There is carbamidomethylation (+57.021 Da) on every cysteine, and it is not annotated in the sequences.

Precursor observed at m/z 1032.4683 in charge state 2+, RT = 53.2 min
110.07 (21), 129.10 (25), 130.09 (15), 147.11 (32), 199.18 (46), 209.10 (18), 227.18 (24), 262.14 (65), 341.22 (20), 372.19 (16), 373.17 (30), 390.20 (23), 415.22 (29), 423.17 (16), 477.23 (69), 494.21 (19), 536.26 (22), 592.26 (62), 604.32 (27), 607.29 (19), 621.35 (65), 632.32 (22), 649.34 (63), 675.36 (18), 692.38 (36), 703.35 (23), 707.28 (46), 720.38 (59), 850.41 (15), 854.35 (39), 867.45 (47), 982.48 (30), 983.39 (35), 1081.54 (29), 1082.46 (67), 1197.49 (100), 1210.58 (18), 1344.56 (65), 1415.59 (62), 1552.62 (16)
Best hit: ILNNGHAFN[Deamidated]VEFDDSQDK
Estimated confidence: almost certain, 99%
Could also be: none in contention
Molecular formula: C89H130N24O33 | Monoisotopic mass: 2062.9232 Da | Share of listed intensity explained: 90% | Backbone bonds with an ion: 14 of 17 | Protein match: Carbonic anhydrase 2 (CA2, P00918) | Position in protein: 59-76 | Taxon: Homo sapiens | Observed mass: 2062.922 Da | Order not fixed by the main ion series: N4-H6
Interpreted peaks: 1197.49 = y10 | 477.23 = y4 | 1082.46 = y9 | 1344.56 = y11 | 621.35 = a6 | 262.14 = y2 | 649.34 = b6 | 592.26 = y5 | 1415.59 = y12 | 720.38 = b7 | 867.45 = b8 | 707.28 = y6 | 199.18 = a2 | 854.35 = y7 | 692.38 = a7 | 983.39 = y8 | 147.11 = y1 | 373.17 = y3-NH3 | 982.48 = b9 | 1081.54 = b10 | 129.10 = y1-H2O | 227.18 = b2 | 703.35 = b7-NH3 | 390.20 = y3 | 632.32 = b6-NH3 | 110.07 = immonium H | 341.22 = b3 | 1210.58 = b11 | 209.10 = internal HA | 423.17 = internal NNGH | 372.19 = y3-H2O | 130.09 = y1-NH3 | 850.41 = b8-NH3

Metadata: Source organism: Homo sapiens. Sample conditions: clinical group: histologically normal; time: adult; material: retina; extract: basic reversed-phase peptide fractionation; method: basic reversed-phase fractionation, LTQ Orbitrap Elite; fraction: 06. The digest was prepared with trypsin. Ions fragmented via HCD.